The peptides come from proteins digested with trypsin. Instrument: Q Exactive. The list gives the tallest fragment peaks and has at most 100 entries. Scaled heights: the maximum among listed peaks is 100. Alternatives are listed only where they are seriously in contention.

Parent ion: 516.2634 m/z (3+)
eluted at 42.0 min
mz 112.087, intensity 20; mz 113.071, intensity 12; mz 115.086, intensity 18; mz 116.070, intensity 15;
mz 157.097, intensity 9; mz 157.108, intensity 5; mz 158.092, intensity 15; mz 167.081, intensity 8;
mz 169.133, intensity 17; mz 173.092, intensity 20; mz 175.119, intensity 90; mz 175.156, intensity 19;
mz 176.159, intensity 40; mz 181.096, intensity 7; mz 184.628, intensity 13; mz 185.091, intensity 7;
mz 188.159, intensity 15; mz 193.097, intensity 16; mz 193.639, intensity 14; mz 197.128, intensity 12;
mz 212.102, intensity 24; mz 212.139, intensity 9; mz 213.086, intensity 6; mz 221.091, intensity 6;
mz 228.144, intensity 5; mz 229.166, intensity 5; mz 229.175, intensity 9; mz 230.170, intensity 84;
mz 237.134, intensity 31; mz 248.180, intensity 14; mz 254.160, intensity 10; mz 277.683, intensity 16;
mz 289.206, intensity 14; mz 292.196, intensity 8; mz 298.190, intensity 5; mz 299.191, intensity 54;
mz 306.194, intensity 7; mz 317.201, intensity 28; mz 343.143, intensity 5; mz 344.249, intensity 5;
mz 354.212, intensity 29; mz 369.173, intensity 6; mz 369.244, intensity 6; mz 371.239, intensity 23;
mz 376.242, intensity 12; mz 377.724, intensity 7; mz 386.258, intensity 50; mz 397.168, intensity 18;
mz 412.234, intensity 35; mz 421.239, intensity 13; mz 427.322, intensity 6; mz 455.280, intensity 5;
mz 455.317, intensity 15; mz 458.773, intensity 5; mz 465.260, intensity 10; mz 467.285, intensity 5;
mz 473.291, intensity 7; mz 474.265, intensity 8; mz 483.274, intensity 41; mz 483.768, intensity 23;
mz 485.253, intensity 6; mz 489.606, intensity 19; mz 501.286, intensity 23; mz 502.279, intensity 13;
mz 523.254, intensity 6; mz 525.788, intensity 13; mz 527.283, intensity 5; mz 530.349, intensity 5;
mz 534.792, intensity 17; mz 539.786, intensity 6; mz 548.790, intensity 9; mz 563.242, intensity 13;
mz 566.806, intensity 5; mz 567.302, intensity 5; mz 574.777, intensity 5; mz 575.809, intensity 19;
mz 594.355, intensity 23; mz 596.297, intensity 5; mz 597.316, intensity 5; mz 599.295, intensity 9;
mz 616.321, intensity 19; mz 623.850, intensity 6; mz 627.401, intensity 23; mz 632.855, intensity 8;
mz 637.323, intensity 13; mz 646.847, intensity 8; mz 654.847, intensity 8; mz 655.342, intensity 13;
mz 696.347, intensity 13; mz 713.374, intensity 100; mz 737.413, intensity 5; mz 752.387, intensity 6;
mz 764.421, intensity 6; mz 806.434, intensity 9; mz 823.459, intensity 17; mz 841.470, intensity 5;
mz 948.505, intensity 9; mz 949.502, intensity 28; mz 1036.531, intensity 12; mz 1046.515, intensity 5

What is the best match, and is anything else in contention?
(tmt)-S(ph)PSPRPNMPVR, 0.98

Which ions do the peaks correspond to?
175.119 -> y1, 371.239 -> y3, 502.279 -> y4, 616.321 -> y5, 713.374 -> y6, 483.768 -> y8(2+), 527.283 -> y9(2+), 575.809 -> y10(2+), 397.168 -> b1, 523.254 -> b7(2+), 157.108 -> y1-H2O, 158.092 -> y1-NH3, 354.212 -> y3-NH3, 485.253 -> y4-NH3, 599.295 -> y5-NH3, 696.347 -> y6-NH3, 949.502 -> y8-NH3, 1036.531 -> y9-NH3, 566.806 -> y10-H2O(2+), 567.302 -> y10-NH3(2+), 483.274 -> b3-H3PO4, 563.242 -> b3-H2O, 474.265 -> b7-H3PO4(2+), 539.786 -> b8-H3PO4(2+), 369.173 -> a1, 343.143 -> internal-PNM, 596.297 -> internal-PRPNM, 112.087 -> immonium R-NH3, 230.170 -> tag ion

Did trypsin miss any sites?
No site was missed.